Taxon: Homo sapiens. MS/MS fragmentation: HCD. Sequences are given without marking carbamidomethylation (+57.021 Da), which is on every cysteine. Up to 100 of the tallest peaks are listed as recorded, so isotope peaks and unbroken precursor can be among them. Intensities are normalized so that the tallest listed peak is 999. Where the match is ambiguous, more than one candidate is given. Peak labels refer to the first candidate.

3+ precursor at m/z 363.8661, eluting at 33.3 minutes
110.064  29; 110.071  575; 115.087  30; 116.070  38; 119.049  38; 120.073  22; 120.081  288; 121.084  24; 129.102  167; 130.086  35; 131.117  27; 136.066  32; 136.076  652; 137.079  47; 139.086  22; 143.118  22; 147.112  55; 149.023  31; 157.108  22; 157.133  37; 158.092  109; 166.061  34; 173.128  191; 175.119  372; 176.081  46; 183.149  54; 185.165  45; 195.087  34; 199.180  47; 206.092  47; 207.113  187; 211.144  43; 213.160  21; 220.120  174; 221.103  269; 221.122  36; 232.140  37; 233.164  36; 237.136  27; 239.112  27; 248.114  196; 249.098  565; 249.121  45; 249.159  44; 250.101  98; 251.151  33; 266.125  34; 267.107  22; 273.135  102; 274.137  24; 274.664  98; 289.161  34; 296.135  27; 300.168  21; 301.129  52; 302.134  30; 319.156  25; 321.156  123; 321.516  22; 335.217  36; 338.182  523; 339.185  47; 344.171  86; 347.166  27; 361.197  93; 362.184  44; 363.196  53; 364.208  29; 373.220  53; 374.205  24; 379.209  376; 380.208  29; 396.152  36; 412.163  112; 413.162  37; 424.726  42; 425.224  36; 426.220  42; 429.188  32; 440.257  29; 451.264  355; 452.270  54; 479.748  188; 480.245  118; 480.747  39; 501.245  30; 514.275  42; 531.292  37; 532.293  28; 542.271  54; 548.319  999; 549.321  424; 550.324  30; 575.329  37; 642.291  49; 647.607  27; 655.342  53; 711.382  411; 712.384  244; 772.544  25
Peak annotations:
| m/z | ion |
|---|---|
| 175.119 | y1 +R |
| 338.182 | y2 +Y |
| 451.264 | y3 +L |
| 548.319 | y4 +P |
| 274.664 | y4^2 |
| 711.382 | y5 +Y |
| 424.726 | y6^2 +H |
| 379.209 | b3 +LQH |
| 542.271 | b4 +Y |
| 157.108 | y1-18 |
| 158.092 | y1-17 |
| 321.156 | y2-17 |
| 531.292 | y4-17 |
| 361.197 | b3-18 |
| 362.184 | b3-17 |
| 514.275 | a4 |
| 183.149 | PL-28 internal |
| 211.144 | PL internal |
| 266.125 | QH internal |
| 273.135 | HY-28 internal |
| 301.129 | HY internal |
| 374.205 | YPL internal |
| 429.188 | QHY internal |
| 110.071 | imm H |
| 136.076 | imm Y |
| 137.079 | imm Y+i |
| 274.137 | HY-28 internal+i |
| 339.185 | y2+i |
| 425.224 | y6^2+i |
| 452.270 | y3+i |
| 549.321 | y4+i |
| 550.324 | y4+2i |
| 712.384 | y5+i |
Possible peptides: {"LQHYPLYR": "99%"}
Modified residues: none
Calculated mass: 1088.5767 Da
Precursor mass error: -0.2 ppm
Matched intensity: 58%
Bonds covered: 6 of 7
From protein: Metallophosphoesterase 1 (MPPE1, Q53F39)
Residues: 247-254
Neutral mass: 1088.576 Da
Residues whose order the peaks leave open: L1-Q2